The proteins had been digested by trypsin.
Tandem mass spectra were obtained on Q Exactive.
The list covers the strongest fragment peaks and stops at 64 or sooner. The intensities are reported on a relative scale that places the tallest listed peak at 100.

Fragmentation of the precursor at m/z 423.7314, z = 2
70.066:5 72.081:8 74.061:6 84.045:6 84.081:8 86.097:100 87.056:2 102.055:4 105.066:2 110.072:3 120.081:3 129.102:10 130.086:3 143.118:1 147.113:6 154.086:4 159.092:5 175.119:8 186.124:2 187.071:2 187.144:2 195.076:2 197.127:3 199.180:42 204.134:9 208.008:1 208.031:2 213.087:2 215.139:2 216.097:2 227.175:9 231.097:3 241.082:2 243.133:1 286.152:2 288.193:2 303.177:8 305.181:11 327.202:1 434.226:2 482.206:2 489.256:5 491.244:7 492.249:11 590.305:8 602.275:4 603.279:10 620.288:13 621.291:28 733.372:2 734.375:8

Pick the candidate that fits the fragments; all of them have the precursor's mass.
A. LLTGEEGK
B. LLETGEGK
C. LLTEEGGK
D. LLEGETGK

Answer: D

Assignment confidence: very high
Peak labels: 74.061 imm(T) | 84.045 imm(E-H2O) | 84.081 imm(K-NH3) | 86.097 imm(L/I) | 102.055 imm(E) | 129.102 y1-H2O | 130.086 y1-NH3 | 147.113 y1 | 186.124 y2-H2O | 187.071 internal EG | 199.180 a2 | 204.134 y2 | 213.087 internal ET-H2O | 215.139 internal LE-CO | 227.175 b2 | 231.097 internal ET | 243.133 internal LE | 305.181 y3 | 434.226 y4 | 491.244 y5 | 602.275 y6-H2O | 620.288 y6 | 733.372 y7